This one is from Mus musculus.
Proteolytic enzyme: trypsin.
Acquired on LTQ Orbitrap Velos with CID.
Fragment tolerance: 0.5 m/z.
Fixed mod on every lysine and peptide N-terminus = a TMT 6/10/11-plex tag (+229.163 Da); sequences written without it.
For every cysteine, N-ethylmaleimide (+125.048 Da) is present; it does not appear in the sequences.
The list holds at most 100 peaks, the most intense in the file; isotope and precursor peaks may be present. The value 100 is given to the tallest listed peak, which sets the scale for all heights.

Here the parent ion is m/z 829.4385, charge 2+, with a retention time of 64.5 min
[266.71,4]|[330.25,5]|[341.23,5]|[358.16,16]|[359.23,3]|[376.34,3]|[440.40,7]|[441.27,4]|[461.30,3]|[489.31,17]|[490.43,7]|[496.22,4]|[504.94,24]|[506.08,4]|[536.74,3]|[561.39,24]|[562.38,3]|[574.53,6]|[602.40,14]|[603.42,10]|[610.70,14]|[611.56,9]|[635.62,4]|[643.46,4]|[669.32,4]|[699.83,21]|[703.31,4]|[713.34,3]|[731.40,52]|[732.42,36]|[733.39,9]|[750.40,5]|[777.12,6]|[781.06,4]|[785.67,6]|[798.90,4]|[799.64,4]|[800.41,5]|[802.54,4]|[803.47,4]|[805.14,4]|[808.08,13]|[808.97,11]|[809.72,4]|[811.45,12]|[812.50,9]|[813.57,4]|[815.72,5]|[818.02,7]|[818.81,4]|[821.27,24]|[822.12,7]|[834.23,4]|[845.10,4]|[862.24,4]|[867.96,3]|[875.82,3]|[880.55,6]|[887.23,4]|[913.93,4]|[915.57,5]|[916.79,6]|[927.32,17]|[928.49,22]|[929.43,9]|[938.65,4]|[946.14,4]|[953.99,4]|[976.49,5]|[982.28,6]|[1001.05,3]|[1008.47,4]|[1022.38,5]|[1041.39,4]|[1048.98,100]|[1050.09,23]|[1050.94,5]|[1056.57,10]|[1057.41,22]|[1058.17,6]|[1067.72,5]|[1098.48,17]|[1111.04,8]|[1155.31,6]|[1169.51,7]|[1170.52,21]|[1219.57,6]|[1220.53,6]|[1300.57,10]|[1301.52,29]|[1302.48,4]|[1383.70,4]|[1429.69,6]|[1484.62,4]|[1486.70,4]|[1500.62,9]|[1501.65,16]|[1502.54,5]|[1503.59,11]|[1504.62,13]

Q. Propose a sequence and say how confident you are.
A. QMIEVPNCITR, probability 0.99

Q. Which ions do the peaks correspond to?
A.
mz,ion
731.40,y5+ or b4+
821.27,p-NH3++
489.31,b2+
358.16,b1+
602.40,b3+
811.45,y6-NH3+
1300.57,y10+
1056.57,y8+
490.43,b2+ iso1
1169.51,y9+
330.25,a1+
703.31,a4+
461.30,a2+
359.23,b1+ iso1

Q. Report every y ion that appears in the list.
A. y8, y9 and y10.

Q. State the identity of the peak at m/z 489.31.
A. The signal at m/z 489.31 corresponds to b2+, namely the first 2 residues (QM), charge 1+.

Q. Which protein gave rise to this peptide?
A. Interferon-activable protein 205-A (Ifi205a, Q8CGE8), residues 289 to 299; it is shared, with other genes numbering 2.

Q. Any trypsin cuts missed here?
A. Count: 0.